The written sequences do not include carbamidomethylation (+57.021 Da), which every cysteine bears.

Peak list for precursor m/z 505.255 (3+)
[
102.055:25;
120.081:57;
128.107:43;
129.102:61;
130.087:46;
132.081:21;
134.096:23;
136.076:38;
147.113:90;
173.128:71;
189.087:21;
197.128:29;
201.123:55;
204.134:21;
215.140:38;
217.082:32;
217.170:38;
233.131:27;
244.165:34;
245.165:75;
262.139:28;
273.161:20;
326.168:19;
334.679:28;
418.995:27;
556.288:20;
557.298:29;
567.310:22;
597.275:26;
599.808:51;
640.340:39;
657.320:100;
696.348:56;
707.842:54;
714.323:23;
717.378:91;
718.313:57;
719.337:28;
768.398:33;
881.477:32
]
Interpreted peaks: 147.113 (y1+), 262.139 (y2+), 640.340 (y5+), 768.398 (y6+), 881.477 (y7+), 556.288 (y9++), 599.808 (y10++), 657.320 (y11++), 707.842 (y12++), 201.123 (b2+), 129.102 (y1-H2O+), 130.087 (y1-NH3+), 173.128 (a2+), 102.055 (imm. E)
Putative peptide: VTN(+0.98)STELQHQLDK, 0.99
Modifications: deamidation on N3
Calculated mass: 1512.7420 Da
Taxon: Homo sapiens
Precursor neutral mass: 1512.743 Da
Order not fixed by the main ion series: T5-E6, H9-L11

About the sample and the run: Sample: Homo sapiens. Experimental condition: material: colorectal tissue, microdissected cells (FFPE); clinical group: cancer. Peptides were produced with trypsin as the protease. Fragmentation technique: HCD.